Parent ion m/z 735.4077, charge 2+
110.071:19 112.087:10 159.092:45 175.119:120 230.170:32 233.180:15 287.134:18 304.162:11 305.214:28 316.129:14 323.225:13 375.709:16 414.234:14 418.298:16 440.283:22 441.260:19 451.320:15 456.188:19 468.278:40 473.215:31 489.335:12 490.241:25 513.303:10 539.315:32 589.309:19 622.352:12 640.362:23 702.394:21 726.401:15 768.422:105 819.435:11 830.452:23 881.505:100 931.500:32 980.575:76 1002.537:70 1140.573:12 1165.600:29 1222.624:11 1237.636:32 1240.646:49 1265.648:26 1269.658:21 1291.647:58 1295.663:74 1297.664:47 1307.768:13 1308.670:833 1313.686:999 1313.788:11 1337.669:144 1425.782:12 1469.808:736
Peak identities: 175.119 = y1 +R | 304.162 = y2 +E | 490.241 = y3 +W | 589.309 = y4 +V | 702.394 = y5 +L | 830.452 = y6 +Q | 931.500 = y7 +T | 1002.537 = y8 +A | 468.278 = b1 +[TMTpro]-Y | 539.315 = b2 +A | 640.362 = b3 +T | 768.422 = b4 +Q | 881.505 = b5 +L | 980.575 = b6 +V | 287.134 = y2-NH3 | 473.215 = y3-NH3 | 622.352 = b3-H2O | 440.283 = a1 | 726.401 = precursor-H2O^2 | 1469.808 = precursor | 112.087 = R-NH3 immonium | 159.092 = W immonium | 305.214 = tag ion
Interpretation: [TMTpro]-YATQLVWER (prob. 0.99)
Chemical formula: C62[13C]7H105N15[15N]2O18
Theoretical neutral mass: 1468.7999 Da
Share of listed intensity explained: 38%
Protein match: Serine racemase (Srr, Q76EQ0)
Species: Rattus norvegicus
Neutral mass: 1468.801 Da
Order not fixed by the main ion series: none

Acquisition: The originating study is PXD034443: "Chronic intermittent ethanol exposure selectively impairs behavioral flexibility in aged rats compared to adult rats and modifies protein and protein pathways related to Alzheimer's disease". Species: Rattus norvegicus. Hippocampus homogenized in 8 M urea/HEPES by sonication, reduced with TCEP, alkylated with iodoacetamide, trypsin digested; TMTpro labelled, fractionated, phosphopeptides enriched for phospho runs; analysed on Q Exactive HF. Experimental condition: material: hippocampus; time: young adult (8 weeks old at start); tmt mix: ethanol gavage and water gavage rats; fraction: 6. Enzyme: trypsin. The experiment used Q Exactive HF as its mass spectrometer.